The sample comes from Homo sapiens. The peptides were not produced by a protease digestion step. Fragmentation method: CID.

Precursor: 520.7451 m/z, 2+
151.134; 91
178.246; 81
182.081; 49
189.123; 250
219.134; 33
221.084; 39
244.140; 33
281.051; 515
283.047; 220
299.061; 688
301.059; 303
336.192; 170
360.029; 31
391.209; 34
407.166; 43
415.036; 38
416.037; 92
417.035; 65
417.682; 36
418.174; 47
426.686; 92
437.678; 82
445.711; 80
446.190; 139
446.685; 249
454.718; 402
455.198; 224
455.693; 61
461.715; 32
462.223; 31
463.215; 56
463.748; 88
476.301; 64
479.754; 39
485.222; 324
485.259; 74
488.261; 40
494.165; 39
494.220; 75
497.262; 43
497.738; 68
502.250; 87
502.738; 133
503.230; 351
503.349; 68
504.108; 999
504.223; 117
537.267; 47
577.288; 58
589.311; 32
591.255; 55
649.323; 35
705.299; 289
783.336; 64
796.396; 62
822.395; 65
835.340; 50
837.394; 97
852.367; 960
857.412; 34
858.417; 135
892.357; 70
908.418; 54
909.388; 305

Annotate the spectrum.
189.123 -> y2, 336.192 -> y3, 417.682 -> b7-18^2+, 418.174 -> b7-17^2+, 426.686 -> b7^2+, 446.190 -> b8-18^2+, 446.685 -> b8-17^2+, 455.198 -> b8^2+, 504.223 -> b4, 537.267 -> y5, 591.255 -> b5, 705.299 -> b6, 783.336 -> y7, 835.340 -> b7-17, 852.367 -> b7, 892.357 -> b8-17, 909.388 -> b8

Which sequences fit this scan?
- TRMDSNFGL: 99%
Probable co-eluting peptide: SRFPTTM[Oxidation]AL/2 at m/z 520.27, with 244.140 -> b2, 391.209 -> b3, 488.261 -> b4, 589.311 -> b5, 649.323 -> y6, 796.396 -> y7, 837.394 -> b7